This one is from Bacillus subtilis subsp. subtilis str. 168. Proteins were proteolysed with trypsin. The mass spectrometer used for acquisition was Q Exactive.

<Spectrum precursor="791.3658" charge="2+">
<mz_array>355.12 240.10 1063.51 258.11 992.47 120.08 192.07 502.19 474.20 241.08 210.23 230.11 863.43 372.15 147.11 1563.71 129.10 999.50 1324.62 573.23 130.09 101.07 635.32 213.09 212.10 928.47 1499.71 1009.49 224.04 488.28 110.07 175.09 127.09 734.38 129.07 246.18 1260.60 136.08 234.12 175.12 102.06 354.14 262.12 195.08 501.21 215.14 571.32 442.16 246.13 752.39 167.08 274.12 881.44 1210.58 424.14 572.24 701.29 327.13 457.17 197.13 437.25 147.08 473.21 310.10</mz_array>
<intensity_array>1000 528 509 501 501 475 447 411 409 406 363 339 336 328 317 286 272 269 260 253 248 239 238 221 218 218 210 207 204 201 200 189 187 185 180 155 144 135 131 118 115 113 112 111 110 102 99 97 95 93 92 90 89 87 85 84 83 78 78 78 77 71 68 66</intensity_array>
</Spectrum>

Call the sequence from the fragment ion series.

The precursor is at m/z 791.3658, its charge is 2+, and its neutral mass is 1580.717 Da.

y ions read from the C-terminal end; the starting point is water plus a proton (19.018):
y1 147.11: +128.09 = K
y2 246.18: +99.07 = V
y4 488.28: +242.10 = maybe N + Q; order not shown
y5 635.32: +147.04 = M(+15.99)
y6 734.38: +99.06 = V
y7 863.43: +129.05 = E
y8 992.47: +129.04 = E
y9 1063.51: +71.04 = A
y10 1210.58: +147.07 = F
y11 1324.62: +114.04 = N
Gap from the last y ion to MH+: 257.10 = maybe A + W, or E + Q; order not shown

b ions read from the N-terminal end; the starting point is a proton (1.007):
b2 258.11: +257.10 = maybe A + W, or E + Q; order not shown
b3 372.15: +114.04 = N

So far the sequence reads [257.10]NFAEEVM(ox)[242.10]VK, with masses in place of the unread parts.

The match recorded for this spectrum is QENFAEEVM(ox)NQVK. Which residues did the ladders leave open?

Gap 257.10 -> QE (257.101)
Gap 242.10 -> NQ (242.102)
Total: 1580.714 Da calculated, 1580.717 Da from the precursor.

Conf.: almost certain
Fragment assignments: b3-17 (355.12), b2-18 (240.10), y9 (1063.51), b2 (258.11), y8 (992.47), imm. F (120.08), b4-17 (502.19), b2-17 (241.08), a2 (230.11), y7 (863.43), b3 (372.15), y1 (147.11), y1-18 (129.10), y11 (1324.62), b5-17 (573.23), y1-17 (130.09), a1 (101.07), y5 (635.32), y8-64 (928.47), y4 (488.28), y6 (734.38), y2 (246.18), int NF-28 (234.12), imm. E (102.06), b3-18 (354.14), int NF (262.12), b4-18 (501.21), y5-64 (571.32), y10 (1210.58), b5-18 (572.24), b6-18 (701.29)